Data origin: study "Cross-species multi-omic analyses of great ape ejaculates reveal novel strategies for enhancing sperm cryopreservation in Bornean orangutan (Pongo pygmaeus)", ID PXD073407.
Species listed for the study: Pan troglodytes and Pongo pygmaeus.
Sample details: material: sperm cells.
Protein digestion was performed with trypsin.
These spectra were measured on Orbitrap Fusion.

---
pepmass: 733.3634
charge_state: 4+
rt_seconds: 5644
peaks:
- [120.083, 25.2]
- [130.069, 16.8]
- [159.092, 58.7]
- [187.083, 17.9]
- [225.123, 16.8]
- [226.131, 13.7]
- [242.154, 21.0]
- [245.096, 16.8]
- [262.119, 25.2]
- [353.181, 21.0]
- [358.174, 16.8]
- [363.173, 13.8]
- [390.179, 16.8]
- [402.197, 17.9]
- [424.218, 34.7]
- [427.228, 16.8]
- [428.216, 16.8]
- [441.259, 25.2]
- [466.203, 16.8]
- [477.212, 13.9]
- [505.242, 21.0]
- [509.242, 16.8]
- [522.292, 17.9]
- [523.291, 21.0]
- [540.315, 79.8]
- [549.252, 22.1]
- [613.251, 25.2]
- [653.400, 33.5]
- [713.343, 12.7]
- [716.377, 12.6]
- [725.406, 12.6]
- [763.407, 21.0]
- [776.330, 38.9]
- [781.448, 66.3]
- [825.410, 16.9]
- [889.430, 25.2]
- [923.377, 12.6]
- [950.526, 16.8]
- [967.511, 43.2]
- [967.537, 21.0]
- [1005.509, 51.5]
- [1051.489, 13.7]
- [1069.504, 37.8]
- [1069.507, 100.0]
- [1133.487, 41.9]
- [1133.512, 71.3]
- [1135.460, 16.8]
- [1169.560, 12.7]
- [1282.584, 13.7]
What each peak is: b5+ 540.315 | y9+ 1133.512 | b7+ 781.448 | W immonium 159.092 | y6+ 776.330 | y9-CH4SO+ 1069.504 | b4-NH3+ 424.218 | b6+ 653.400 | F immonium 120.083 | int FN 262.119 | y7+ 889.430 | b2+ 242.154 | b5-NH3+ 523.291 | b3-NH3+ 353.181 | b8+ 967.537 | y4-CH4SO+ 402.197 | b2-NH3+ 225.123 | int PM[+15.9949] 245.096 | int AASQ 358.174 | int QFN 390.179 | y4+ 466.203 | b8-NH3+ 950.526 | int SQFN 477.212
Best match: QLQAVLQWIAASQFNVPM[+15.9949]LYFM[+15.9949]GDK
Assignment confidence: 90%
Mods: oxidation on M18 and oxidation on M22 | Elemental formula: C135H204N32O37S2 | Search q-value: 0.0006 | Neutral mass: 2929.424 Da